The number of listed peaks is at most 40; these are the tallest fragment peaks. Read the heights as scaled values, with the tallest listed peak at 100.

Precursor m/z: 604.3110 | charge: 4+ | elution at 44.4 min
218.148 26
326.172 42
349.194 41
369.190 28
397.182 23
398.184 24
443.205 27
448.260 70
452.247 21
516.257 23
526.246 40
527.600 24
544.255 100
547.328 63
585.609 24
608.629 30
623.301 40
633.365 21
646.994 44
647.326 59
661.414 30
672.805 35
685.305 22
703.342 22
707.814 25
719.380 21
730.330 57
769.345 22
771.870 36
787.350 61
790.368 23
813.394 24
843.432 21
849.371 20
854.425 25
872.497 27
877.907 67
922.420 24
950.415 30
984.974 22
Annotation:
- y2 +AK, 218.148
- y3 +M, 349.194
- y4 +V, 448.260
- y5 +V, 547.328
- y8 +PDI, 872.497
- y12^2, 633.365
- b4, 397.182
- b5 +F, 544.255
- b6 +W, 730.330
- b7 +G, 787.350
- b8 +Y, 950.415
- b13^2, 707.814
- b14^2 +K, 771.870
- b16^2 +PD, 877.907
- b16^3, 585.609
- b17^3 +I, 623.301
- b5-18, 526.246
- b7-18, 769.345
- a4, 369.190
- a5, 516.257
- a8, 922.420
- internal-PDI, 326.172
- internal-GTHF, 443.205
Call: TGTHFWGYQAHGAKPDIVVMAK (99%)
Modifications: none | Calculated monoisotopic mass: 2413.2001 Da | Bonds covered: 13 of 21 | Neutral mass: 2413.215 Da

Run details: Material from Adineta vaga was analysed. The digest was prepared with trypsin. Acquisition instrument: timsTOF Pro.